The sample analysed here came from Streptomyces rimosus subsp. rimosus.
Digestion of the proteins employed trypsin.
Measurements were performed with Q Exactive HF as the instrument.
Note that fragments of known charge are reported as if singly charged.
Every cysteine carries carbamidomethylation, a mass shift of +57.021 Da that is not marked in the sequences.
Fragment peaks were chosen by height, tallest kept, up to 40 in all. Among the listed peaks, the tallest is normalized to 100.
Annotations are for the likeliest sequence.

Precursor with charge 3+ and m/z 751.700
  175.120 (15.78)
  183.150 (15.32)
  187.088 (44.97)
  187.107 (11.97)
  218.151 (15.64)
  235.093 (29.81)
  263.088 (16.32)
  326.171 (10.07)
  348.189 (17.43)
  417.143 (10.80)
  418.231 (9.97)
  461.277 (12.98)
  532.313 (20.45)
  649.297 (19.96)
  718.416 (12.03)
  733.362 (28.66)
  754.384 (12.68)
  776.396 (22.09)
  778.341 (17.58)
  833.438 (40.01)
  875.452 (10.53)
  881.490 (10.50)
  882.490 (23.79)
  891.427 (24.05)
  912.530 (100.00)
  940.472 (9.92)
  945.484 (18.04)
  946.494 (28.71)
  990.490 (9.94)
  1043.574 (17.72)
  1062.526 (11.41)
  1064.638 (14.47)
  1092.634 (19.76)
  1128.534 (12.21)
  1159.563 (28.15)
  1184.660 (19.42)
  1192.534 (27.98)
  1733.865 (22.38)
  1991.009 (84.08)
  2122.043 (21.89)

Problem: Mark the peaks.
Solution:
y19: 1991.01
a2: 235.09
y8: 891.43
y16: 1733.87
y20: 2122.04
y6: 649.30
y18++: 945.48
y7: 778.34
b2: 263.09
y2: 218.15
y4: 418.23
y9: 990.49

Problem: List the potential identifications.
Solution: MMTGVGRPQFSAVLECAAEAK
Estimated probability: 99%

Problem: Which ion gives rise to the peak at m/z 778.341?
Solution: The ion at m/z 778.341 is y7, corresponding to the last 7 residues (ECAAEAK), charge 1+.

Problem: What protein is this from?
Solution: GMP reductase (guaB3, A0ABY3ZAC7), residues 306 to 326.

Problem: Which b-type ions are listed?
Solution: b2.